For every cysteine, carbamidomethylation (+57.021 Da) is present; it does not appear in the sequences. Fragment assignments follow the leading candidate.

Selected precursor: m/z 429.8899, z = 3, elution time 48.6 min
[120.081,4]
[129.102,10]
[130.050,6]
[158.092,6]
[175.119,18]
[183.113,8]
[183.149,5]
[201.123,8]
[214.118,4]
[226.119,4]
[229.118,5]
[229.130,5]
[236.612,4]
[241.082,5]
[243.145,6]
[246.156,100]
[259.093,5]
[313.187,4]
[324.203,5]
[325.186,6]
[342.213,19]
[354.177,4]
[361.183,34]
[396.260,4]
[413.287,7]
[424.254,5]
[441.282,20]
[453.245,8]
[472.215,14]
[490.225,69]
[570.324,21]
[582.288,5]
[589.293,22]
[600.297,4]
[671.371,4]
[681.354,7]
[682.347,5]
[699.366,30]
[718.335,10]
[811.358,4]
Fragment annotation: 175.119 y1, 246.156 y2, 361.183 y3, 490.225 y4, 589.293 y5, 718.335 y6, 243.145 b2, 342.213 b3, 441.282 b4, 570.324 b5, 699.366 b6, 158.092 y1-NH3, 229.130 y2-NH3, 472.215 y4-H2O, 236.612 y4-H2O²⁺, 226.119 b2-NH3, 324.203 b3-H2O, 325.186 b3-NH3, 424.254 b4-NH3, 681.354 b6-H2O, 413.287 a4, 671.371 a6, 201.123 internal VE-CO, 214.118 internal NV, 229.118 internal VE, 241.082 internal EE-H2O, 259.093 internal EE, 313.187 internal NVV
ID: KNVVEEVEDAR (confident, 99%)
Monoisotopic mass: 1286.6466 Da
Mass error: +1.0 ppm
Bonds covered: 9 of 10

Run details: Digestion of the proteins employed trypsin. Recorded with HCD fragmentation (instrument: Orbitrap Exploris 480).